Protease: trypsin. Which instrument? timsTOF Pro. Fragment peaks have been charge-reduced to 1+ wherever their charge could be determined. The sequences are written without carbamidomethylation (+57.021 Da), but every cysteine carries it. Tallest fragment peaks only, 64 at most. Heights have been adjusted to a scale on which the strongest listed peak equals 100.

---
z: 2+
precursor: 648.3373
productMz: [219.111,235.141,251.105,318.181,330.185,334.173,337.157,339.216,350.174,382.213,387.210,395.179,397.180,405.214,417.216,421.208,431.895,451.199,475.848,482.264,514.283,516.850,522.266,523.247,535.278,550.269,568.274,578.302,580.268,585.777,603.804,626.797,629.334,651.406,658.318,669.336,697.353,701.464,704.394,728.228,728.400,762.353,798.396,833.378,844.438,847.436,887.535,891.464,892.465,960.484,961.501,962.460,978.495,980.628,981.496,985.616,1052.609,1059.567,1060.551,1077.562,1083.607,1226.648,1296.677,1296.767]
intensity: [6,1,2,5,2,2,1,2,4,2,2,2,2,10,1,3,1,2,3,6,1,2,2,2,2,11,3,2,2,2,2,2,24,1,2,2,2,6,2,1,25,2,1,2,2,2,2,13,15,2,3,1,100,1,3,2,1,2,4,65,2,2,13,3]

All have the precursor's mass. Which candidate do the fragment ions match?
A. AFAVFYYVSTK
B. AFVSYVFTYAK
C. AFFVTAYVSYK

Option B. Matched b and y ions: 3 for A, 10 for B and 2 for C.

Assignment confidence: 99%
What each peak is:
- b2, 219.111
- internal SY, 251.105
- b3, 318.181
- internal VSY, 350.174
- b4-H2O, 387.210
- b4, 405.214
- y4, 482.264
- b5-H2O, 550.269
- b5, 568.274
- y10-H2O^2, 603.804
- y5, 629.334
- y6, 728.400
- y7, 891.464
- y8-H2O, 960.484
- y8, 978.495
- y9-H2O, 1059.567
- y9-NH3, 1060.551
- y9, 1077.562